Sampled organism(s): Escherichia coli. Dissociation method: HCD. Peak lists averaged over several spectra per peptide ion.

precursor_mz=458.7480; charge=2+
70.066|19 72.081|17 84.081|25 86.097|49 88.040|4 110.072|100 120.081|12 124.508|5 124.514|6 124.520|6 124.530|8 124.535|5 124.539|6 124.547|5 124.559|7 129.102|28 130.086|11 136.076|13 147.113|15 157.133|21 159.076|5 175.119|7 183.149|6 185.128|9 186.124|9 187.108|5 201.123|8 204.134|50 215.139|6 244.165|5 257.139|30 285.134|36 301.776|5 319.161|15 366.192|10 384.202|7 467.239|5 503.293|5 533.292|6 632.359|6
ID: HFVTIDGK 0.99
Mods: none | Chemical formula: C42H65N11O12 | Calculated monoisotopic mass: 915.4814 Da | Source protein: GTP cyclohydrolase 1 (folE, P0A6T5) | Position in protein: 114-121 | Species: Escherichia coli
Explained peaks: imm(V) 72.081; imm(K-17) 84.081; imm(L/I) 86.097; imm(D) 88.040; imm(H) 110.072; imm(F) 120.081; y1-18 129.102; y1-17 130.086; y1 147.113; y2-18 186.124; y2-17 187.108; internal-VT 201.123; y2 204.134; internal-TI 215.139; a2 257.139; b2 285.134; y3 319.161; b3-18 366.192; b3 384.202; b4-18 467.239; y5 533.292; y6 632.359